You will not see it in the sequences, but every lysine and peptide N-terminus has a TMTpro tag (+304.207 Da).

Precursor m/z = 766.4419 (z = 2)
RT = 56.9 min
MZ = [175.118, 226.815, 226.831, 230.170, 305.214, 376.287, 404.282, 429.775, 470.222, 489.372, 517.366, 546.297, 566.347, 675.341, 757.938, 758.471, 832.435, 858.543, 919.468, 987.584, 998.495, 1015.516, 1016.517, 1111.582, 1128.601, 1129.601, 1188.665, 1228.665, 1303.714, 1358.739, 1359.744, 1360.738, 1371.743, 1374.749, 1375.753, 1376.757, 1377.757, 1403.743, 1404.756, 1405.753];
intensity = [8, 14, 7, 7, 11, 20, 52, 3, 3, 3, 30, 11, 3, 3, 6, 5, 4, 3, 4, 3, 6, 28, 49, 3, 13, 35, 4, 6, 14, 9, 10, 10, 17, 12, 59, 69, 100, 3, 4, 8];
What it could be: {"VLPSGVESNVAR": "high"}
Chemical formula: C60[13C]7H115N17[15N]2O21
Calculated mass: 1530.8690 Da
Explained intensity: 30%
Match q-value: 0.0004
Measured neutral mass: 1530.869 Da
Order not shown by the fragments: P3-G5, S8-A11
Peak assignments: y1 (175.118) | whole tag (305.214) | a1 (376.287) | b1 (404.282) | internal-PSGVE (470.222) | a2 (489.372) | b2 (517.366) | y5 (546.297) | y6 (675.341) | b5 (758.471) | y10-NH3 (998.495) | y10 (1015.516) | y11-NH3 (1111.582) | y11 (1128.601)

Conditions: The proteins were cleaved with trypsin. MS/MS acquired on Orbitrap Fusion Lumos.